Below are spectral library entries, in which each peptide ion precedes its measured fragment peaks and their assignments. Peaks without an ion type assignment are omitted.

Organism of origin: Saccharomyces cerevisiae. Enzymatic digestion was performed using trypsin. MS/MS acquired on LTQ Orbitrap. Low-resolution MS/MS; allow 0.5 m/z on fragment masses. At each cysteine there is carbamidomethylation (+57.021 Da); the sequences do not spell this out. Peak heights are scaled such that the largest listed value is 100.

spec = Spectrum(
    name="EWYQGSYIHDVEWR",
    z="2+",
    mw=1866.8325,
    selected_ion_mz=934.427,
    moz=np.array([298.4,361.2,490.4,589.3,646.4,687.2,695.6,704.5,705.4,777.0,824.5,841.4,870.2,925.4,954.7,1010.6,1117.6,1164.4,1204.8,1261.6,1262.8,1372.8,1378.8,1389.7,1489.7,1552.7,1675.8]),
    I=np.array([4,20,8,9,4,13,6,24,5,12,2,19,5,100,15,7,7,9,5,39,5,3,16,7,21,4,3]),
    ion=["b2-H2O","y2","y3","y4 or b4-H2O","b5-H2O","y5-NH3 or y11-NH3^2","y11^2","y5","y5 isotope","y12^2","y6-NH3","y6","y13^2","precursor-H2O^2","y7","b8-NH3","y8","b9","y9","y10","y10 isotope","y11-NH3","b11","y11","b12-H2O","y12","b13-H2O"]
)
Certainty: near certain